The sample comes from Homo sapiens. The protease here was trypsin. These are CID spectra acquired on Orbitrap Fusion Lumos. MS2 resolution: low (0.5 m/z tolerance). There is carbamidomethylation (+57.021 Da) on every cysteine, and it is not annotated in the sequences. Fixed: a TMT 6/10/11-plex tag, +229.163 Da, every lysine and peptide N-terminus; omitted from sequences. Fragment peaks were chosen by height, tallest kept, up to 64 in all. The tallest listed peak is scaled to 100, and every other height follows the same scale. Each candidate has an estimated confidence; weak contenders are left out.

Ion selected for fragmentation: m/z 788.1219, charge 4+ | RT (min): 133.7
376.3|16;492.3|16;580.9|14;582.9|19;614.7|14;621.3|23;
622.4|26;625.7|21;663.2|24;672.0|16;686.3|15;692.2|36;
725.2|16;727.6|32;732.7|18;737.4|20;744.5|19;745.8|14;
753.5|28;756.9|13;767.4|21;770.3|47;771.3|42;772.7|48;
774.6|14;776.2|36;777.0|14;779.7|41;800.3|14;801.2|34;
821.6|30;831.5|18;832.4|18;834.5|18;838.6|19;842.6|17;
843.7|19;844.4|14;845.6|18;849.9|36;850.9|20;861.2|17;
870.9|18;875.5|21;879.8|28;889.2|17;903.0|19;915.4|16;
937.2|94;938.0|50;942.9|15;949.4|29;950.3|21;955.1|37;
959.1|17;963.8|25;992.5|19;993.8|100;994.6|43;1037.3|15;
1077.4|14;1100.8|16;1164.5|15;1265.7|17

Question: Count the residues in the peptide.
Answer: The peptide is 26 residues long.

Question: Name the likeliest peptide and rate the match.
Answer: {"VTAEDFVHDVEQSADISQNDVEETSR": "confident"}

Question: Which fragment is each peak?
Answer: {"492.3": "y4", "582.9": "y10 2+", "621.3": "y5", "622.4": "b9 2+", "672.0": "b10 2+", "732.7": "y13 2+", "753.5": "y20 3+", "776.2": "y14 2+", "844.4": "b13 2+", "879.8": "b14 2+", "937.2": "b15 2+", "949.4": "y8", "950.3": "y8 13C", "993.8": "b16 2+", "1037.3": "b17 2+", "1077.4": "y9", "1164.5": "y10"}

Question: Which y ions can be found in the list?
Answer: y4, y5, y8, y9, y10, y13, y14 and y20.

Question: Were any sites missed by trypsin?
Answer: Zero.

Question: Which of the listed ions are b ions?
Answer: b9, b10, b13, b14, b15, b16 and b17.